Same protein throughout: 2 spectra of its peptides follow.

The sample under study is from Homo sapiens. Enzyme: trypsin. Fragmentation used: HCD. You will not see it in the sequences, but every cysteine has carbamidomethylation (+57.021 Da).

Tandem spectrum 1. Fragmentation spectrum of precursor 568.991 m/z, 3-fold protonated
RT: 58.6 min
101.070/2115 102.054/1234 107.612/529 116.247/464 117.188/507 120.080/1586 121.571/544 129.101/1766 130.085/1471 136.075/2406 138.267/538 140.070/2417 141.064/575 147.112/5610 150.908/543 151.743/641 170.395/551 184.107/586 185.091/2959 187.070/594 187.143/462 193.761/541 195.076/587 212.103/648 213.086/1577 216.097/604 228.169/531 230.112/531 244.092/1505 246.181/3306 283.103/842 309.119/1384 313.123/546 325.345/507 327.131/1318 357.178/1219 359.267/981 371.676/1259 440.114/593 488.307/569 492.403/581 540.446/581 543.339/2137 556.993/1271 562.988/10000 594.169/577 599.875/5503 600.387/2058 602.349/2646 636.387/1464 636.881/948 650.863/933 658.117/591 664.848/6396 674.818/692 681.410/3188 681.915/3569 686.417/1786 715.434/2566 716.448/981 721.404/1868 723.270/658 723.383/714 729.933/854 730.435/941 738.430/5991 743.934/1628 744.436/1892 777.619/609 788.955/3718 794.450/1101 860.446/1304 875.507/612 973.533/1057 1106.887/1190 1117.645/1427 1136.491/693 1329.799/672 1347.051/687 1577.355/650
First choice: QTNYLRTLINELVK
Conf.: 99%
Interpreted peaks: 147.112 y1 +K; 246.181 y2 +V; 359.267 y3 +L; 488.307 y4 +E; 602.349 y5 +N; 715.434 y6 +I; 543.339 y9++ +RTL; 599.875 y10++ +L; 681.410 y11++ +Y; 738.430 y12++ +N; 788.955 y13++ +T; 230.112 b2 +QT; 129.101 y1-H2O; 130.085 y1-NH3; 228.169 y2-H2O; 212.103 b2-H2O; 213.086 b2-NH3; 327.131 b3-NH3; 664.848 b11-H2O++; 101.070 a1; 562.988 precursor-H2O+++; 216.097 TN internal; 244.092 NE internal; 357.178 INE internal; 102.054 immonium E; 136.075 immonium Y; 681.915 y11++ M+1

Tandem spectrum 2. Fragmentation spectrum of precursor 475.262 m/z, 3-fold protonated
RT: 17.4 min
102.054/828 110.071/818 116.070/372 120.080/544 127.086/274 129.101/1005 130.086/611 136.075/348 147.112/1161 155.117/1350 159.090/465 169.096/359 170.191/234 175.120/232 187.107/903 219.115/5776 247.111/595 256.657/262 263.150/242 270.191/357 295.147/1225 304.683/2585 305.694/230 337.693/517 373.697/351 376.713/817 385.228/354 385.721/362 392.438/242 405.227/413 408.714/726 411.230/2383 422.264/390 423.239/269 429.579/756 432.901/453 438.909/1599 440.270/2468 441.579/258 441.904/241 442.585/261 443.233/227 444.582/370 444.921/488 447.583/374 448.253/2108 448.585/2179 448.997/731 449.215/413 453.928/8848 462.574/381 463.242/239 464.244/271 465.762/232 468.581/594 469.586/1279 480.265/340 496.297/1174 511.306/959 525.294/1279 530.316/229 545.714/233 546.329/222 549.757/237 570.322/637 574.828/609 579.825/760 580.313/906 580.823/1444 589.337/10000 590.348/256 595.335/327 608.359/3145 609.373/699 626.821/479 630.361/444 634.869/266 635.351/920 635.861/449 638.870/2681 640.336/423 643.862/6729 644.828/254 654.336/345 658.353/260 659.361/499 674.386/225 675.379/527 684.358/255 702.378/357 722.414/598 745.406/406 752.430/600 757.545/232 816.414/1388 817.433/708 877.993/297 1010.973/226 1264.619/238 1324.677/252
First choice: M(+15.99)VWRINPAHRK
Conf.: 99%
Interpreted peaks: 147.112 y1 +K; 440.270 y3 +HR; 511.306 y4 +A; 608.359 y5 +P; 304.683 y5++; 496.297 y8++ +RIN; 589.337 y9++ +W; 638.870 y10++ +V; 247.111 b2 +M(+15.99)V; 295.147 b4++ +WR; 702.378 b5 +I; 816.414 b6 +N; 408.714 b6++; 129.101 y1-H2O; 130.086 y1-NH3; 422.264 y3-H2O; 423.239 y3-NH3; 580.823 y9-NH3++; 630.361 y10-NH3++; 525.294 b4-CH4SO; 684.358 b5-H2O; 219.115 a2; 453.928 precursor-CH4SO+++; 469.586 precursor-NH3+++; 169.096 PA internal; 270.191 RI internal; 110.071 immonium H; 159.090 immonium W

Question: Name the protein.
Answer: Cytoplasmic dynein 1 heavy chain 1 (DYNC1H1, Q14204).